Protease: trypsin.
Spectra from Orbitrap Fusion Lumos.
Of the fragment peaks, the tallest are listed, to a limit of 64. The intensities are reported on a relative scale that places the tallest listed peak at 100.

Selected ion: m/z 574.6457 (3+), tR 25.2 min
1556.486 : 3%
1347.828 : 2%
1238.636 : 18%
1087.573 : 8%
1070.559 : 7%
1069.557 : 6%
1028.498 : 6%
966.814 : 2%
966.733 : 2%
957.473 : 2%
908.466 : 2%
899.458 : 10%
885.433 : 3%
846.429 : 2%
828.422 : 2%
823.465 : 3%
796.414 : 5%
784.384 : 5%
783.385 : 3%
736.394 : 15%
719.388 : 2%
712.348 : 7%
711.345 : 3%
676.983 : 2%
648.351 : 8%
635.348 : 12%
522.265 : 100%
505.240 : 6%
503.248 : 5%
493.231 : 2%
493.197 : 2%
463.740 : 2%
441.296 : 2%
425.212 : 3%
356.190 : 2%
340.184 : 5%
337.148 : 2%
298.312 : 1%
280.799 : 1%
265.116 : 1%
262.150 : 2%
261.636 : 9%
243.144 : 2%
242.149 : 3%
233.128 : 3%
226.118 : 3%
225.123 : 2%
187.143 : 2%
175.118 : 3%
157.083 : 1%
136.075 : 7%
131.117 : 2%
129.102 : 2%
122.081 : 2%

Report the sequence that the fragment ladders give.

The precursor m/z of 574.6457 at charge 3+ translates to a neutral mass of 1720.915 Da.

y-ion ladder, read starting at the C-terminus, from H2O plus a proton (19.018):
y1 175.118: +156.100 = R
y2 262.150: +87.032 = S
y3 425.212: +163.062 = Y
y4 522.265: +97.053 = P
y5 635.348: +113.083 = L/I
y6 736.394: +101.046 = T
y7 899.458: +163.064 = Y
y8 1028.498: +129.040 = E
y10 1238.636: +210.138 = a gap that may be L/I + P (this step gives no order)
MH+ minus the last y ion: 483.29 = unidentified residues

b series | from N-terminus | start H+ (1.007):
b2 242.149: +241.142 = a gap that may be L/I + Q (this step gives no order)
b3 356.190: +114.041 = N
b ion 823.465: +467.275 = unidentified residues
b ion 1087.573: +264.108 = a gap that may be T + Y (this step gives no order)

From b 356.190, y 1238.636 and the neutral mass: 128.10 = K

That gives <241.142>NK<210.138>EYTLPYSR; these steps do not settle the rest. Mass does not tell L from I, so L stands for either.

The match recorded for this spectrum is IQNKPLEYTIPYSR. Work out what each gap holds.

IQ weighs 241.143, for the gap of 241.142.
PL weighs 210.137, for the gap of 210.138.
Peptide mass: 1720.915 Da (calculated).

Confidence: 99%
Identified fragments: [(136.075, "imm Y"), (175.118, "y1"), (225.123, "b2-NH3"), (242.149, "b2"), (243.144, "internal NK"), (261.636, "y4(2+)"), (262.150, "y2"), (265.116, "internal YT"), (340.184, "internal PLE"), (356.190, "b3"), (425.212, "y3"), (503.248, "internal PLEY"), (505.240, "y4-NH3"), (522.265, "y4"), (635.348, "y5"), (736.394, "y6"), (823.465, "b7"), (899.458, "y7"), (1028.498, "y8"), (1069.557, "b9-H2O"), (1070.559, "b9-H2O iso1"), (1087.573, "b9"), (1238.636, "y10")]